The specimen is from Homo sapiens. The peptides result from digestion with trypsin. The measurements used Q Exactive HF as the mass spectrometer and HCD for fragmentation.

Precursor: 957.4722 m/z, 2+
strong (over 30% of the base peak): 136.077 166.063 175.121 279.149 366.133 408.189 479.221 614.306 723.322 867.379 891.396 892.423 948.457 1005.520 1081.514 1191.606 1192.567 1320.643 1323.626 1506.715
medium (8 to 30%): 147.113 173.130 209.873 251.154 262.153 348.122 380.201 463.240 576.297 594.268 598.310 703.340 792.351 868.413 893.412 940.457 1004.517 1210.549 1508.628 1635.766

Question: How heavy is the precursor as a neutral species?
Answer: The calculation (m/z − 1.00728) × 2 returns 1912.930 Da.

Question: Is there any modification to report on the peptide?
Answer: Yes. To be listed: formylation on the N-terminus and carbamidomethylation on C14.

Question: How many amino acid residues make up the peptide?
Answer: 16 amino acid residues.

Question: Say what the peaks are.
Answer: [(408.189, "b3"), (166.063, "b1"), (279.149, "b2"), (1005.520, "y9"), (1191.606, "y11"), (892.423, "y8"), (1506.715, "y13"), (175.121, "y1"), (1320.643, "y12"), (723.322, "b5"), (891.396, "b7-H2O"), (948.457, "precursor-H2O++"), (1635.766, "y14"), (594.268, "b4"), (251.154, "a2"), (576.297, "y5")]

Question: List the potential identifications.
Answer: [+27.9949]-HIEWESVLTNTAGC[+57.0215]LR 85%; else another sequence or form 15%

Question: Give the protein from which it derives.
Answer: Catenin delta-1 (CTNND1, O60716), residues 520 to 535.

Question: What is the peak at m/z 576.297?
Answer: m/z 576.297 is due to y5, that is, the last 5 residues (AGCLR), charge 1+.

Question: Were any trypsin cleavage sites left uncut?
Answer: Zero missed sites.

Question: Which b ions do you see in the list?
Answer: b1, b2, b3, b4 and b5.